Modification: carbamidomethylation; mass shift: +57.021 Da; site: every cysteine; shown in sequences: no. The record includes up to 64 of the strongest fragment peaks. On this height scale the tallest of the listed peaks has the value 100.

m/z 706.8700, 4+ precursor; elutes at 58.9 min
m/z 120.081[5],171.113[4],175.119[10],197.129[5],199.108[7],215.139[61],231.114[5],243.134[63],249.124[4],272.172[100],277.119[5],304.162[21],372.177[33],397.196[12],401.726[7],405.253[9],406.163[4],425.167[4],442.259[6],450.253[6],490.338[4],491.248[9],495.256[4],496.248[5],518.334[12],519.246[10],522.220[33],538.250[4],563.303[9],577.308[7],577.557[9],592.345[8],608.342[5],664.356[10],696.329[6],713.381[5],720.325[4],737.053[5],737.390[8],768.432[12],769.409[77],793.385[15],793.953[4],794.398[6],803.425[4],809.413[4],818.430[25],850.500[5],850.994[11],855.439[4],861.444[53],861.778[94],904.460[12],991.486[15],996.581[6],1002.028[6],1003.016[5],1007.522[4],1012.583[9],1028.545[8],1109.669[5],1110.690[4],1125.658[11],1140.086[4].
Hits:
#1 LEEFPAFPRAQVFGRFEASVIEER 90%
Formula: C130H194N34O37; Monoisotopic mass: 2823.4344 Da; Matched intensity: 56%; Measured neutral mass: 2823.451 Da; Residues the ladder does not order: P8-E17, A18-V20, I21-E22
Labelled peaks: 120.081 is imm F | 175.119 is y1 | 215.139 is a2 | 243.134 is b2 | 249.124 is int(EF-CO) | 277.119 is int(EF) | 304.162 is y2 | 372.177 is b3 | 406.163 is int(EEF) | 491.248 is a4 | 519.246 is b4 | 664.356 is y17 3+ | 713.381 is y18 3+ | 737.053 is y19 3+ | 737.390 is y19 3+ 13C | 769.409 is y20 3+ | 803.425 is y7 | 818.430 is y21 3+ | 861.444 is y22 3+ | 861.778 is y22 3+ 13C | 904.460 is y23 3+ | 1140.086 is b20 2+

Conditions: The material is from Homo sapiens. The protease used was trypsin. Fragmentation method: HCD.